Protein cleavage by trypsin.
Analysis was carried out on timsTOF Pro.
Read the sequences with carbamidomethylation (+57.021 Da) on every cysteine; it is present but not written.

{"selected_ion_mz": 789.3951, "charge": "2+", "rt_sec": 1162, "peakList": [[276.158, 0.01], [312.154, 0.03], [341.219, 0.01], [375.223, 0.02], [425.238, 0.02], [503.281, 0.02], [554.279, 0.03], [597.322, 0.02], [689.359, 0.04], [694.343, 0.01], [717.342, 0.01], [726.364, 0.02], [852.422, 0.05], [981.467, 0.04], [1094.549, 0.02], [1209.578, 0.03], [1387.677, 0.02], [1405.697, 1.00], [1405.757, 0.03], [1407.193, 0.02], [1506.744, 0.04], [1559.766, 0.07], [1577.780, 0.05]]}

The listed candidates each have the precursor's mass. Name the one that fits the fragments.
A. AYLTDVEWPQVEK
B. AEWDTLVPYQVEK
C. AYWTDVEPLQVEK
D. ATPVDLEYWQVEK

Choice D (ATPVDLEYWQVEK).

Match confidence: 99%
Fragment ions: 276.158 y2 | 312.154 int(PVD) | 375.223 y3 | 425.238 int(PVDL) | 503.281 y4 | 554.279 int(PVDLE) | 597.322 b6 | 689.359 y5 | 694.343 y11-18^2 | 717.342 int(PVDLEY) | 726.364 b7 | 852.422 y6 | 981.467 y7 | 1094.549 y8 | 1209.578 y9 | 1387.677 y11-18 | 1405.697 y11 | 1506.744 y12 | 1577.780 parent